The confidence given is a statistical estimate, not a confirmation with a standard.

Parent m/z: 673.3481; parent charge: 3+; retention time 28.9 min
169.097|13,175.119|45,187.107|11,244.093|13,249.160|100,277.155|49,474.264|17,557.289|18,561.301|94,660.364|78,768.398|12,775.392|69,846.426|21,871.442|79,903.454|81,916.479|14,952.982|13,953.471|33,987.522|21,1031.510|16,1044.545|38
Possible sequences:
1) IYVDRTPAAGAGADVSGIER, probability 99%
Modified residues: none; Chemical formula: C86H140N26O30; Monoisotopic mass: 2017.0229 Da; Matched intensity: 92%; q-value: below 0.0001; Protein: Carboxypeptidase Q (CCNA_02627, A0A0H3CB13); Protein positions: 382-401; Measured neutral mass: 2017.022 Da
Ions assigned: internal PA 169.097; y1 175.119; internal VS 187.107; internal GAD 244.093; a2 249.160; b2 277.155; y4 474.264; y5 561.301; y6 660.364; y7 775.392; y8 846.426; y18^2 871.442; y9 903.454; b8 916.479; y19^2 952.982; b9 987.522; y11 1031.510; b10 1044.545

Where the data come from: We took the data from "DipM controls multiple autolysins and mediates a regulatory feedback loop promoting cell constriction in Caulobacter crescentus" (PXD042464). organism=Caulobacter vibrioides. Experimental condition: strain: NA1000 derivative; material: cells; extract: anti-FLAG co-immunoprecipitation after formaldehyde crosslinking. For digestion, trypsin was used. MS instrument: Q Exactive Plus | fragmentation: HCD.